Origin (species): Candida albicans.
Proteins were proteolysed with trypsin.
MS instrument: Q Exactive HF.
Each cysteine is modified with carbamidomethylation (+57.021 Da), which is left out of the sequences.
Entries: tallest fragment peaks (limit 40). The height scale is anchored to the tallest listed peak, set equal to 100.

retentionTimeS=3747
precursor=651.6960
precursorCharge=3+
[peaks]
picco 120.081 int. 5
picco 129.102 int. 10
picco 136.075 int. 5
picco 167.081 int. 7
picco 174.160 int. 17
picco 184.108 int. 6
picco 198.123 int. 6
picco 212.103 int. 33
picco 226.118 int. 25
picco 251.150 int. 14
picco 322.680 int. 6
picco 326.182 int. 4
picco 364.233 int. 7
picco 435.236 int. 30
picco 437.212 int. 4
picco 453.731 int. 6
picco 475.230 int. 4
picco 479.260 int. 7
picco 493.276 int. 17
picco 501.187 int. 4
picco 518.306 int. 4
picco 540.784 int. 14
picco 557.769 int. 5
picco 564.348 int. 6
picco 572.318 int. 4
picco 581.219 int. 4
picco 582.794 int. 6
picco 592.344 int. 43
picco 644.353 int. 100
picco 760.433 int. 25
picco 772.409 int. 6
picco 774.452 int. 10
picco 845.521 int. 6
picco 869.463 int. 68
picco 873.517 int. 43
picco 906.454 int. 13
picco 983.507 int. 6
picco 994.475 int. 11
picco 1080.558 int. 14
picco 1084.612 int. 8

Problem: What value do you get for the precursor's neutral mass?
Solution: Mass (neutral) 1952.066 Da, computed as (m/z − 1.00728) × 3.

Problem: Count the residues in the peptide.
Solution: 17 residues in total.

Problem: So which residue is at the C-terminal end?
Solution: Arginine, R.

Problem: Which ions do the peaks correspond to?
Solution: 184.108 is int PN-CO, 198.123 is int PQ-CO, 212.103 is int PN, 226.118 is int PQ, 251.150 is b2, 322.680 is y5^2, 364.233 is b3, 435.236 is y7^2, 437.212 is int PNPQ, 479.260 is int HLEV, 493.276 is b4, 540.784 is y9^2, 564.348 is a5, 592.344 is b5, 644.353 is y5, 760.433 is b7, 772.409 is y6, 845.521 is a8, 869.463 is y7, 873.517 is b8, 983.507 is y8, 1080.558 is y9, 1084.612 is b10

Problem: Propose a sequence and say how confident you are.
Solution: LHLEVPALPNPQPVCIR
Match probability: 99%

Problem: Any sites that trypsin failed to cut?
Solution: Zero missed sites.